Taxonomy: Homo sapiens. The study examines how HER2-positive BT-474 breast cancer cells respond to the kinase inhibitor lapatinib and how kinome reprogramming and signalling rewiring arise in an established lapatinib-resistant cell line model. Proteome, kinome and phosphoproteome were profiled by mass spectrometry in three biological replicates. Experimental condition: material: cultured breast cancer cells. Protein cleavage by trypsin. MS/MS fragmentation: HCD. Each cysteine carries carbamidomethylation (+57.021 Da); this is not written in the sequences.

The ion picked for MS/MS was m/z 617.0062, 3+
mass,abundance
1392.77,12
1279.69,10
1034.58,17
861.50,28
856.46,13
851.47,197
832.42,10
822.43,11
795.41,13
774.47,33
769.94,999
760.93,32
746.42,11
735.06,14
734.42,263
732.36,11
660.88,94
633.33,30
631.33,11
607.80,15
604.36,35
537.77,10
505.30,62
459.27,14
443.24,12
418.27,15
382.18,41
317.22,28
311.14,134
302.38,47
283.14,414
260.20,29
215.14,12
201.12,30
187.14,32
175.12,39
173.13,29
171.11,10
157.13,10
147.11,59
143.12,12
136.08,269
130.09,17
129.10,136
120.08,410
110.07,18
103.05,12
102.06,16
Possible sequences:
#1 FYAFGRVFSGLVSTGLK (99%)
Modifications: none | Protein match: Elongation factor 2 (EEF2, P13639) | Protein positions: 410-426 | Organism: Homo sapiens
Ions assigned: F immonium (120.08), y1-H2O (129.10), y1-NH3 (130.09), Y immonium (136.08), int(GL-CO) (143.12), y1 (147.11), int(GL) (171.11), y4-NH3^2 (201.12), y2 (260.20), a2 (283.14), b2 (311.14), y3 (317.22), b3 (382.18), y4 (418.27), y5 (505.30), y6 (604.36), y13^2 (660.88), y14^2 (734.42), y15-H2O^2 (760.93), y15^2 (769.94), y8 (774.47), b15^2 (795.41), y16^2 (851.47), y9 (861.50)